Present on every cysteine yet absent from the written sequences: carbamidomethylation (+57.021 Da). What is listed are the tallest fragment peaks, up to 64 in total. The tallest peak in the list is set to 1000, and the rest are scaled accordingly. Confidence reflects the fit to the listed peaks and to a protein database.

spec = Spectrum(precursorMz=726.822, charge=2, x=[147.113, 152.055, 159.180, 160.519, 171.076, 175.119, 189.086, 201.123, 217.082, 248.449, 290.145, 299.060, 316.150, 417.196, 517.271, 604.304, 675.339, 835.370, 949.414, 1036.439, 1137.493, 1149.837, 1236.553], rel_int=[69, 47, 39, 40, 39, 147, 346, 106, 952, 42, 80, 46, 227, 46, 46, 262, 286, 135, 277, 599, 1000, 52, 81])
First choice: SEVTSNCASLNDR
Confidence in the match: high
Also possible: none found
Mods: only the fixed ones; Calculated monoisotopic mass: 1451.6311 Da; Share of listed intensity explained: 92%; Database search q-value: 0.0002; Source protein: Nuclear pore complex protein 15 (npp-15, P34343); Taxon: Caenorhabditis elegans; Precursor neutral mass: 1451.629 Da
Ions assigned:
m/z 175.119: y(1)+
m/z 290.145: y(2)+
m/z 517.271: y(4)+
m/z 604.304: y(5)+
m/z 675.339: y(6)+
m/z 835.370: y(7)+
m/z 949.414: y(8)+
m/z 1036.439: y(9)+
m/z 1137.493: y(10)+
m/z 1236.553: y(11)+
m/z 217.082: b(2)+
m/z 316.150: b(3)+
m/z 417.196: b(4)+
m/z 189.086: a(2)+
m/z 201.123: internal VT

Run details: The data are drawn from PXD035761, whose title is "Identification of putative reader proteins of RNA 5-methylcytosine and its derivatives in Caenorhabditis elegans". Sample: Caenorhabditis elegans. The peptides result from digestion with trypsin. Instrument for these spectra: Q Exactive. Note that fragments of known charge are reported as if singly charged.